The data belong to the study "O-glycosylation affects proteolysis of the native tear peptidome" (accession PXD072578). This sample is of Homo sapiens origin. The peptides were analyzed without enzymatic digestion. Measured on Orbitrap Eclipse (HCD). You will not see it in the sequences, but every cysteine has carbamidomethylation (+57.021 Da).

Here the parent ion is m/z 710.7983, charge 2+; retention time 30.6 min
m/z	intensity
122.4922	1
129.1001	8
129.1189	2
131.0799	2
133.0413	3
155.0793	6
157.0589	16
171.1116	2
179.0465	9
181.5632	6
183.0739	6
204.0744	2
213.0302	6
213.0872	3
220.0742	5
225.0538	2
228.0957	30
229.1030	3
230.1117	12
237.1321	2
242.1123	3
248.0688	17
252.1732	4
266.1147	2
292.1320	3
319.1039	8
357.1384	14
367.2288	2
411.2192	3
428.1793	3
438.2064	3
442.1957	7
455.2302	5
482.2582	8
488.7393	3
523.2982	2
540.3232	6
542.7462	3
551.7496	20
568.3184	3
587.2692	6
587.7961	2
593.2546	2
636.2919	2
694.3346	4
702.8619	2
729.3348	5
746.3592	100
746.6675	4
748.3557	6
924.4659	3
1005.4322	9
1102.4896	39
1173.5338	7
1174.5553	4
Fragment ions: 133.0413 Imm-C(cam), 155.0793 internal-PG, 179.0465 y(1), 213.0872 internal-DP, 220.0742 a(2), 242.1123 internal-PGS, 248.0688 b(2), 292.1320 y(2), 319.1039 b(3), 357.1384 internal-PGSD, 542.7462 y(10)-H2O²⁺, 551.7496 y(10)²⁺, 568.3184 internal-PRSNL, 587.2692 y(11)²⁺, 729.3348 y(6)-NH3, 746.3592 y(6), 1005.4322 y(9), 1102.4896 y(10), 1173.5338 y(11)
Candidate sequences:
- SCAPGSDPRSNLC (0.99)
Molecular formula: C54H89N19O22S2; Calculated monoisotopic mass: 1419.5871 Da; Error: -3.6 ppm; Explained intensity: 60%; Bond coverage: 6 of 12; Protein's organism: Homo sapiens